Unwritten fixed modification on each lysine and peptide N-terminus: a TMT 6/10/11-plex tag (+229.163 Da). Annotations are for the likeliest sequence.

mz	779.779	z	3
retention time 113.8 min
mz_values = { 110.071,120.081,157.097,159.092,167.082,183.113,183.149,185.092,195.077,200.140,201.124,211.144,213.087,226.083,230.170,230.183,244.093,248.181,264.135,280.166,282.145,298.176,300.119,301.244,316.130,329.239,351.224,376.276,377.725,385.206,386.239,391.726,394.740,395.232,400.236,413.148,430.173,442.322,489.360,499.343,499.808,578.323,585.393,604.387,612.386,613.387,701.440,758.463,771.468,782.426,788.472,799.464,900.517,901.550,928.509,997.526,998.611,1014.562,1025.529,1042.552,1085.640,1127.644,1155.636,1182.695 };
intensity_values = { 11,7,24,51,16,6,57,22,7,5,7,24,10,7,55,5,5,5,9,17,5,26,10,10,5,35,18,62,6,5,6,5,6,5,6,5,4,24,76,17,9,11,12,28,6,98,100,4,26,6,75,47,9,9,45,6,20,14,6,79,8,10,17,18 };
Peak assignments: y1+ = 376.276 | y2+ = 489.360 | y3+ = 604.387 | y4+ = 701.440 | y4++ = 351.224 | y5+ = 788.472 | y5++ = 394.740 | y6+ = 901.550 | y7+ = 998.611 | y7++ = 499.808 | y8+ = 1085.640 | y9+ = 1182.695 | b1+ = 329.239 | b2+ = 442.322 | b3+ = 499.343 | b4+ = 613.387 | b5+ = 799.464 | b6+ = 928.509 | b7+ = 1042.552 | b8+ = 1155.636 | b7-NH3+ = 1025.529 | a1+ = 301.244 | a4+ = 585.393 | a5+ = 771.468 | a6+ = 900.517 | a7+ = 1014.562 | a8+ = 1127.644 | int. PS-CO = 157.097 | int. PS-H2O = 167.082 | int. IS-H2O = 183.113 | int. LP-CO = 183.149 | int. PS = 185.092 | int. IS = 201.124 | int. LP = 211.144 | int. PD = 213.087 | int. EN-H2O = 226.083 | int. EN = 244.093 | int. PSP-H2O = 264.135 | int. LPS-H2O = 280.166 | int. PSP = 282.145 | int. LPS = 298.176 | int. SPD = 300.119 | int. WE = 316.130 | int. SPIS = 385.206 | int. LPSP = 395.232 | int. NWE = 430.173 | imm. W = 159.092 | intact tag = 230.170
Leading candidate: VLGNWENLPSPISPDIK (confident, 99%)
Molecular formula: C102[13C]8H175N23[15N]2O30; Calculated mass: 2336.3146 Da; Intensity explained: 93%; Bonds covered: 16 of 16; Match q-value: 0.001; Observed mass: 2336.315 Da

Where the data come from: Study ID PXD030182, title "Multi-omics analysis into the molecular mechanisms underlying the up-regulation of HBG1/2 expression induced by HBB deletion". Taxon: Homo sapiens. The sample: strain: HUDEP2; material: cells; mixed conditions: wild type and HBB knockout. Peptides were generated by digestion with trypsin. Fragmentation by HCD; spectra measured on LTQ Orbitrap.